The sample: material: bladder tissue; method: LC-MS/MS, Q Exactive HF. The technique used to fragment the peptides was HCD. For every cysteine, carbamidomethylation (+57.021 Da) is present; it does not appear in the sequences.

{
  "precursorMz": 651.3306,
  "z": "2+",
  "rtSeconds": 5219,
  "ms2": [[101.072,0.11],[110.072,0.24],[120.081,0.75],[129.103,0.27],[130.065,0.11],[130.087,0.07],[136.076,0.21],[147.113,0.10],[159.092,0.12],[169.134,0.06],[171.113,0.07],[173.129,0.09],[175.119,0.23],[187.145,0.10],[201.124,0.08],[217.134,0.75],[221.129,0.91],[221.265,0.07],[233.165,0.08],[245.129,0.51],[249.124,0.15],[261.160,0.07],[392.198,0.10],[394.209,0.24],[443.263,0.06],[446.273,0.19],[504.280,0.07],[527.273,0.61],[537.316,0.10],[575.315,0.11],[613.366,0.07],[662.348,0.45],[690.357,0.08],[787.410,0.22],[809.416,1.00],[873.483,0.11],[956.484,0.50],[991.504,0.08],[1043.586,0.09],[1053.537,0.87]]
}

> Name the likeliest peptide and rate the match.
TFPFFSEGITR
ID confidence: 99%
Competing matches: none

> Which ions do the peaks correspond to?
imm F (120.081), internal GI (171.113), y1 (175.119), internal FP-28 (217.134), a2 (221.129), internal FP (245.129), b2 (249.124), internal FPF (392.198), y4 (446.273), y9^2 (527.273), y5 (575.315), y6 (662.348), y7 (809.416), y8 (956.484), y9 (1053.537)

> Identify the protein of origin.
TBC1 domain family member 2A (TBC1D2, Q9BYX2), residues 290 to 300.